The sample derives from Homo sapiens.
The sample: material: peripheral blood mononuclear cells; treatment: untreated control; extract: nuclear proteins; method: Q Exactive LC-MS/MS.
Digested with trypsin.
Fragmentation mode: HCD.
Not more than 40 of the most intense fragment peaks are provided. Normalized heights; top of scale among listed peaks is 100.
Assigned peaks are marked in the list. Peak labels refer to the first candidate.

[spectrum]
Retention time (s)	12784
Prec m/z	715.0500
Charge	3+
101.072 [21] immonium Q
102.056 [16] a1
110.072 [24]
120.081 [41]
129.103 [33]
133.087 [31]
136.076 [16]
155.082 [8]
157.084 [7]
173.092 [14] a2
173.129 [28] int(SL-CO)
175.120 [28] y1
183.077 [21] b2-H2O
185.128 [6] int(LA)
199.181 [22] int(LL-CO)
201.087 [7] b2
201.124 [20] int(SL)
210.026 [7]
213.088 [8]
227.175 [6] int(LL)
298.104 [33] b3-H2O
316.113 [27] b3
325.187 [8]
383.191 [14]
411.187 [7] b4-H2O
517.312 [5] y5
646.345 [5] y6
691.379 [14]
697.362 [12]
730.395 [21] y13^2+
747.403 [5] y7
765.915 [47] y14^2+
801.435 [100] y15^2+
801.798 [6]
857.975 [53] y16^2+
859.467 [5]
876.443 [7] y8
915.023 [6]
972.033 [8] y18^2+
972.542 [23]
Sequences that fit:
1) EADLLAAQSLVRETEAALSR, very strong
Calculated monoisotopic mass: 2142.1281 Da | Precursor mass error: +0.1 ppm | Intensity explained: 66% | Organism: Homo sapiens | Measured neutral mass: 2142.128 Da | Residues the ladder does not order: E1-A2, Q8-R12, A16-S19